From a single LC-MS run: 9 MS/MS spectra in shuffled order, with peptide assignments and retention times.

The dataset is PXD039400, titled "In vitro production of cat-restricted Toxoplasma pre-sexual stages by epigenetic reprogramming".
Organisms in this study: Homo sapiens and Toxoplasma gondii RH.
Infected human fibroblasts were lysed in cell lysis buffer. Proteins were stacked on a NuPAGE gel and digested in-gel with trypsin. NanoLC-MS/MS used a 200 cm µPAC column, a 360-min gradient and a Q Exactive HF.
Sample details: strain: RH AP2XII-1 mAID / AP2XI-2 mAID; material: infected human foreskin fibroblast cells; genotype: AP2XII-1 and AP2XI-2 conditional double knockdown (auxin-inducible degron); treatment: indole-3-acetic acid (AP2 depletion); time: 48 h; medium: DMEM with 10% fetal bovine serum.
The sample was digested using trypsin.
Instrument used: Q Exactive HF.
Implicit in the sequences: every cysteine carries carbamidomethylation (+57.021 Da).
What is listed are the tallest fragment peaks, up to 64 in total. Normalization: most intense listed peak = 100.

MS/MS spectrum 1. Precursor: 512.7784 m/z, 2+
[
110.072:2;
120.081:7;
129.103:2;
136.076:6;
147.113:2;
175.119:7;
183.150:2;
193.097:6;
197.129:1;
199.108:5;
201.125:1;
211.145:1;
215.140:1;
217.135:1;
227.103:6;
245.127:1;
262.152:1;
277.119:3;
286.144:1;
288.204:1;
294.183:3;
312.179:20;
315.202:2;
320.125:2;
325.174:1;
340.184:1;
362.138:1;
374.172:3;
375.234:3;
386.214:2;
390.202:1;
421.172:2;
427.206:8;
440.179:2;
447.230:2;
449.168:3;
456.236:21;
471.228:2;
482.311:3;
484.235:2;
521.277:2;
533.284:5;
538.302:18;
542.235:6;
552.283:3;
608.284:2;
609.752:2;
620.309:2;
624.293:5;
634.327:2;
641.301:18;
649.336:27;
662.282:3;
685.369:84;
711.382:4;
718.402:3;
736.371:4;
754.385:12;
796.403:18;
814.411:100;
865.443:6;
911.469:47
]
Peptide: LPEFYLSR
Estimated confidence: 0.99
Competing matches: none in contention
Peak identities: y1 at 175.119, y2 at 262.152, y3 at 375.234, y4 at 538.302, y5 at 685.369, y6 at 814.411, y7 at 911.469, y7++ at 456.236, b2 at 211.145, b3 at 340.184, y2-NH3 at 245.127, y4-NH3 at 521.277, y6-H2O at 796.403, y7-H2O++ at 447.230, a2 at 183.150, int. PE-CO at 199.108, int. LS at 201.125, int. PE at 227.103, int. EF at 277.119, int. PEF at 374.172, int. EFY at 440.179, immonium F at 120.081, immonium Y at 136.076
RT: 113.6 min

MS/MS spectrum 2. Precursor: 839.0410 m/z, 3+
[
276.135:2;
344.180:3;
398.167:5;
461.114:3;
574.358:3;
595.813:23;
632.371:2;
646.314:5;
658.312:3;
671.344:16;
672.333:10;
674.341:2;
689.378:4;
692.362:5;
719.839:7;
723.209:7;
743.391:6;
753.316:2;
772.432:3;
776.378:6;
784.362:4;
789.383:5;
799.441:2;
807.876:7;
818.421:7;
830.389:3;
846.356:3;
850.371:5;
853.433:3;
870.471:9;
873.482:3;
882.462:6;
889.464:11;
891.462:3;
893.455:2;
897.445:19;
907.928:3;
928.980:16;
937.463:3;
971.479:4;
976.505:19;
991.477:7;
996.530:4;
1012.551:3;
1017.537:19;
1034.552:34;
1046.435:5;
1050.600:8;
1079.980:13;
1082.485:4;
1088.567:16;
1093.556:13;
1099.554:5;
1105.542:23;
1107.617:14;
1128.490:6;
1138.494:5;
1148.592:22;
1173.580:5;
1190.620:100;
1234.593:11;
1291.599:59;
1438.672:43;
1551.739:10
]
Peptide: AAVDDDDFDLFGEESAEDKEAVK
Estimated confidence: 0.99
Competing matches: none in contention
Peak identities: y5 at 574.358, y6 at 689.378, y7 at 818.421, y8 at 889.464, y9 at 976.505, y10 at 1105.542, y11 at 1234.593, y12 at 1291.599, y12++ at 646.314, y13 at 1438.672, y13++ at 719.839, y14 at 1551.739, y14++ at 776.378, y19++ at 1079.980, y20-H2O++ at 1128.490, int. DDDD at 461.114
RT: 146.3 min

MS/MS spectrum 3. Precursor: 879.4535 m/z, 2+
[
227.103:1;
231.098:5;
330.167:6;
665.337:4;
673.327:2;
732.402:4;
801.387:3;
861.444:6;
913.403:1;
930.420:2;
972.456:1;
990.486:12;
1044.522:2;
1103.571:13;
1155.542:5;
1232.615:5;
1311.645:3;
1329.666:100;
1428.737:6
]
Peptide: TEVVPEIEESQTLQR
Estimated confidence: 0.99
Competing matches: none in contention
Peak identities: y6 at 732.402, y7 at 861.444, y8 at 990.486, y9 at 1103.571, y10 at 1232.615, y11 at 1329.666, y11++ at 665.337, y12 at 1428.737, b2 at 231.098, b3 at 330.167, y11-H2O at 1311.645, int. PE at 227.103
RT: 85.0 min

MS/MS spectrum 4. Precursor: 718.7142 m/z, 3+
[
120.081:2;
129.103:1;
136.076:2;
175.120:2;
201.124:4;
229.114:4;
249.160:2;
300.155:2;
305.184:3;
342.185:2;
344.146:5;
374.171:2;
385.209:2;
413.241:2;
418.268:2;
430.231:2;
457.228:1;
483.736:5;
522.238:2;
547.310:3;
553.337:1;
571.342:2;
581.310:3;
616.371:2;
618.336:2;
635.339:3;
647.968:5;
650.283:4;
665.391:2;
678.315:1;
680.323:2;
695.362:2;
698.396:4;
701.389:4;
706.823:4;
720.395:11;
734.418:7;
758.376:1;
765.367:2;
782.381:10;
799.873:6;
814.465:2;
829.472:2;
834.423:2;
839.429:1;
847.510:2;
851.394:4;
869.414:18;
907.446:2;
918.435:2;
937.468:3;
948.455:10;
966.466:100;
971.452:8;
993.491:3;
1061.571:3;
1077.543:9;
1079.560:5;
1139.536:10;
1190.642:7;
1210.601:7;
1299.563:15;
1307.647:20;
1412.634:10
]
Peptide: YLSTAVVLPMLPSSNTASFR
Estimated confidence: 0.99
Competing matches: none in contention
Peak identities: y1 at 175.120, y5 at 581.310, y7 at 782.381, y8 at 869.414, y9 at 966.466, y9++ at 483.736, y10 at 1079.560, y11 at 1210.601, y12 at 1307.647, b6 at 635.339, b7 at 734.418, y6-NH3 at 678.315, y7-NH3 at 765.367, y8-H2O at 851.394, y9-H2O at 948.455, b8-H2O at 829.472, a2 at 249.160, int. LS at 201.124, int. LPM at 342.185, int. SNTA at 374.171, int. LPSS at 385.209, immonium F at 120.081, immonium Y at 136.076
Likely also present: DLDLVWLCGTEKDFDEAK (3+, m/z 718.68): b3 at 344.146, b4 at 457.228, y11 at 1299.563, y12 at 1412.634
RT: 240.4 min

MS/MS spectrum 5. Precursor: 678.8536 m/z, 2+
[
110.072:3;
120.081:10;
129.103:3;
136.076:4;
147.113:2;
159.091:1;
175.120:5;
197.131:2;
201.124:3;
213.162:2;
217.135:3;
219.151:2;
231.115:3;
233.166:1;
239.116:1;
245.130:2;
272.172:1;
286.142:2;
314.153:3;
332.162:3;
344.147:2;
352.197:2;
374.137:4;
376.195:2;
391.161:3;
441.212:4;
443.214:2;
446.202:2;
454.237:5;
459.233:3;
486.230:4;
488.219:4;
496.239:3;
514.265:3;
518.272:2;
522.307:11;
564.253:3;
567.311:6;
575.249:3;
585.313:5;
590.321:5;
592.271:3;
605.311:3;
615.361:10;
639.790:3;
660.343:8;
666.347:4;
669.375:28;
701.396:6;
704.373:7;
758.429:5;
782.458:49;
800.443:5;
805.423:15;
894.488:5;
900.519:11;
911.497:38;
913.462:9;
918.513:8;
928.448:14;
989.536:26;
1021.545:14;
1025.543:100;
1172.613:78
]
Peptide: SPFNELFYLAR
Estimated confidence: 0.99
Competing matches: none in contention
Peak identities: y1 at 175.120, y4 at 522.307, y5 at 669.375, y6 at 782.458, y7 at 911.497, y8 at 1025.543, y9 at 1172.613, b3 at 332.162, b4 at 446.202, b5 at 575.249, b3-H2O at 314.153, int. PF-CO at 217.135, int. PF at 245.130, int. FNE at 391.161, immonium F at 120.081, immonium Y at 136.076
RT: 246.9 min

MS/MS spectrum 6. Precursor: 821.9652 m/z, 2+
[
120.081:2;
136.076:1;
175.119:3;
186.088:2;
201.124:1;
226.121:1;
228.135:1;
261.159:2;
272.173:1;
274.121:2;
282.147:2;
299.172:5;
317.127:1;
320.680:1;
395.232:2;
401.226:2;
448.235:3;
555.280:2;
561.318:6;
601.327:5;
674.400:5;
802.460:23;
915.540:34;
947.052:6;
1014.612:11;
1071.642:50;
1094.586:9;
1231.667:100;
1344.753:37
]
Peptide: QGLLCGVIQILCLR
Estimated confidence: 0.99
Competing matches: none in contention
Peak identities: y1 at 175.119, y3 at 448.235, y4 at 561.318, y5 at 674.400, y6 at 802.460, y7 at 915.540, y8 at 1014.612, y9 at 1071.642, y10 at 1231.667, y11 at 1344.753, b2 at 186.088, b3 at 299.172, b3-NH3 at 282.147, b4-NH3 at 395.232, int. LC at 274.121, int. CGV at 317.127
RT: 350.2 min

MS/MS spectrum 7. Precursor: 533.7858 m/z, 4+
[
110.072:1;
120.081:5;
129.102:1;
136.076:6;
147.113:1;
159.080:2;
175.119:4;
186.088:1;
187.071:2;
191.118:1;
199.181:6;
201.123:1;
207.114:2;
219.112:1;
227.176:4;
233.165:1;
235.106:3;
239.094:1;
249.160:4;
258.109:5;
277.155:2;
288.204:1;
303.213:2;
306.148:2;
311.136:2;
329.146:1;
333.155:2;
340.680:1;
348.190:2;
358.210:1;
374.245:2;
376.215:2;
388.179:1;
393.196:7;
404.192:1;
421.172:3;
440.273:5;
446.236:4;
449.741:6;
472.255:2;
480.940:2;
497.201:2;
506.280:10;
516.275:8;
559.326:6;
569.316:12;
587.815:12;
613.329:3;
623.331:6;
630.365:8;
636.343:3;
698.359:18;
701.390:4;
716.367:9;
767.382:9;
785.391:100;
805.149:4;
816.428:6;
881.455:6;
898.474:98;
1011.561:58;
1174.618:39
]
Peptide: LLFANAADAAYLLSEEHKR
Estimated confidence: 0.99
Competing matches: none in contention
Peak identities: y1 at 175.119, y2 at 303.213, y3 at 440.273, y4 at 569.316, y5 at 698.359, y6 at 785.391, y6++ at 393.196, y7 at 898.474, y7++ at 449.741, y8 at 1011.561, y8++ at 506.280, y9 at 1174.618, y9++ at 587.815, y10++ at 623.331, y12++ at 716.367, b2 at 227.176, b3 at 374.245, b5 at 559.326, b6 at 630.365, b7 at 701.390, b8 at 816.428, y5-H2O++ at 340.680, y6-H2O at 767.382, y7-NH3 at 881.455, b6-NH3 at 613.329, a2 at 199.181, int. AN at 186.088, int. AD at 187.071, int. FA-CO at 191.118, int. LS at 201.123, int. AY-CO at 207.114, int. FA at 219.112, int. AY at 235.106, int. YL-CO at 249.160, int. AAD at 258.109, int. YL at 277.155, int. AAY at 306.148, int. AADA at 329.146, int. FAN at 333.155, int. AYL at 348.190, int. FANA at 404.192, int. DAAY at 421.172, immonium H at 110.072, immonium F at 120.081, immonium Y at 136.076
RT: 199.0 min

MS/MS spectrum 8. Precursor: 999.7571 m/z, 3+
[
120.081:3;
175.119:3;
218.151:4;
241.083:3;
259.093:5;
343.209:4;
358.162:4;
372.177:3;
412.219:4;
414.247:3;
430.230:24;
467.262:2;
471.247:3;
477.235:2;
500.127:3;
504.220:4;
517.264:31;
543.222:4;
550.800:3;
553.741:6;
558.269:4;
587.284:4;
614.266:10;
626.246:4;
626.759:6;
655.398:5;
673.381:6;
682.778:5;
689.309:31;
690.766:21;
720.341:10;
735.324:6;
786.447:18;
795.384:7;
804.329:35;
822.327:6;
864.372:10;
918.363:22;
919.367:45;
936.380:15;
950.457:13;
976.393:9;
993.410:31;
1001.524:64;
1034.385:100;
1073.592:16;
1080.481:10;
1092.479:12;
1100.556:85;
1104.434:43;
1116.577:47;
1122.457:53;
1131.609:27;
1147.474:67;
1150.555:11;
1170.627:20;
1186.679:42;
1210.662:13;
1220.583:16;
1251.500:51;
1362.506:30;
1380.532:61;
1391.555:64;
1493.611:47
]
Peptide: EEEPAHENWEELLDELDDDGDSPDAK
Estimated confidence: 0.99
Competing matches: none in contention
Peak identities: y2 at 218.151, y4 at 430.230, y5 at 517.264, y7 at 689.309, y8 at 804.329, y9 at 919.367, y10 at 1034.385, y11 at 1147.474, y13 at 1391.555, b2 at 259.093, b7 at 822.327, b8 at 936.380, b9 at 1122.457, b10 at 1251.500, b10++ at 626.246, b11 at 1380.532, b11++ at 690.766, b12 at 1493.611, y4-H2O at 412.219, y6-H2O at 614.266, b2-H2O at 241.083, b8-H2O at 918.363, b9-H2O at 1104.434, b11-H2O at 1362.506, int. LDE at 358.162, int. EEL at 372.177, int. ELLD at 471.247, int. PAHENW at 735.324
RT: 242.2 min

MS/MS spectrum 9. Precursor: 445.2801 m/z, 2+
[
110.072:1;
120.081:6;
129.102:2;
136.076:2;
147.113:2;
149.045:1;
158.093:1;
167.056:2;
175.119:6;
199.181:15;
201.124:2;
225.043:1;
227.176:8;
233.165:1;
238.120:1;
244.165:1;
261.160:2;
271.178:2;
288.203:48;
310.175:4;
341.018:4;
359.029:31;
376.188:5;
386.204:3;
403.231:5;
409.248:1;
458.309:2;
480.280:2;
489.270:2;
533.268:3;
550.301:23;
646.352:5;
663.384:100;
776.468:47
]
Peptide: ILLFDLR
Estimated confidence: 0.85
Competing matches: LLLFDLR, probability 0.15
Peak identities (top candidate): y1 at 175.119, y2 at 288.203, y3 at 403.231, y4 at 550.301, y5 at 663.384, y6 at 776.468, b2 at 227.176, y1-NH3 at 158.093, y2-NH3 at 271.178, y3-NH3 at 386.204, y4-NH3 at 533.268, y5-NH3 at 646.352, a2 at 199.181, int. LF-CO at 233.165, int. LF at 261.160, int. LFD at 376.188, int. LLFD at 489.270, immonium F at 120.081
RT: 200.7 min